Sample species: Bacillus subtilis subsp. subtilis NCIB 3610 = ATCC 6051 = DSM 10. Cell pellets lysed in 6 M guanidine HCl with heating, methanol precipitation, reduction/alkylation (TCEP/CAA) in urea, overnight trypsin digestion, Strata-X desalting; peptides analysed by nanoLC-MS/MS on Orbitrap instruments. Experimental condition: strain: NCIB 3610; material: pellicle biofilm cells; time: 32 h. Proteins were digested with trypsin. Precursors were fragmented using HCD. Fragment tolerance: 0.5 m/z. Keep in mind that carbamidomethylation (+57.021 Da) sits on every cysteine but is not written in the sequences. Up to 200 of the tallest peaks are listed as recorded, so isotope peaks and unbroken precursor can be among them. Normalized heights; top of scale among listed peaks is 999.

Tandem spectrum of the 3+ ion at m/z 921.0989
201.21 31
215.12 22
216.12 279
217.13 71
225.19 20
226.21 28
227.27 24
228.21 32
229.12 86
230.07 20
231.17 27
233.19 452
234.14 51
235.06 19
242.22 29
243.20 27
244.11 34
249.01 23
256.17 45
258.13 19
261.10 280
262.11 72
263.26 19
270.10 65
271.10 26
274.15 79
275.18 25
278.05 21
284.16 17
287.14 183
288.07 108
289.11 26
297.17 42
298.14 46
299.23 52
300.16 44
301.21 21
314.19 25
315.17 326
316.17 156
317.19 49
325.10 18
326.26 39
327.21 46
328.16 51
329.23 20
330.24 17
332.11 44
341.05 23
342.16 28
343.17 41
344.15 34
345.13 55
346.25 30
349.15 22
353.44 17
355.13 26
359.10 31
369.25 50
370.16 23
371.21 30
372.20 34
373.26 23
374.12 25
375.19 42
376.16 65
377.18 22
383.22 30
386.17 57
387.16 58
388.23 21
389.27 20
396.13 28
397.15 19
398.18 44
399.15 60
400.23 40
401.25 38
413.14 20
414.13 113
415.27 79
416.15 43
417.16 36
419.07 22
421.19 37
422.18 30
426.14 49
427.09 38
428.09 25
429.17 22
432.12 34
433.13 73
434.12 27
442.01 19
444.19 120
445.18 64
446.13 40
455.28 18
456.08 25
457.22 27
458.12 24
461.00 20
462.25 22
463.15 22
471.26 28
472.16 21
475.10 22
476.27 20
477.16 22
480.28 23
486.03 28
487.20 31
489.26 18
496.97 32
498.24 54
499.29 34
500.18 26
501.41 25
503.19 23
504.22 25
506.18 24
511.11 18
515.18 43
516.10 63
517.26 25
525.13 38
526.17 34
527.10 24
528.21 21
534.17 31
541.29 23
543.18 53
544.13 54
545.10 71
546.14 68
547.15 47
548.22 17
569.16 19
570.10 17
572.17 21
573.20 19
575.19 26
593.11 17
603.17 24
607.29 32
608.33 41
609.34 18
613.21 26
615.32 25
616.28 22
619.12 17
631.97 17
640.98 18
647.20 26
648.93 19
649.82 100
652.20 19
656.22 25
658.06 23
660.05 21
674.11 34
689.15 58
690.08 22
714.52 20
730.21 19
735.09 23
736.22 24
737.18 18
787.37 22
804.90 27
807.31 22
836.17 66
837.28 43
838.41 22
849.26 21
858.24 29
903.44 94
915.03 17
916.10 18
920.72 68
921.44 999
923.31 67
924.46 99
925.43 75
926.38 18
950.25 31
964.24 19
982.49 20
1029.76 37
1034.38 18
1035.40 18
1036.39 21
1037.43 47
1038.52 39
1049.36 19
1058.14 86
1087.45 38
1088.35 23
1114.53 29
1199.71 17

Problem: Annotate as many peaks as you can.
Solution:
mz,ion
233.19,a2
261.10,y2 or b2
315.17,b3-NH3 or b6-H2O^2+
332.11,b3
376.16,y3
377.18,y3 M+1
504.22,y4
534.17,b5
689.15,y6
690.08,y6 M+1
1029.76,y17^2+
1058.14,y18^2+
1087.45,y9
1088.35,y9 M+1

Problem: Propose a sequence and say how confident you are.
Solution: FIASDLGTEITYFSEHNFGQQDNK (0.98)

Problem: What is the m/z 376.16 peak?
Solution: What appears at m/z 376.16 is y3, namely the last 3 residues (DNK), charge 1+.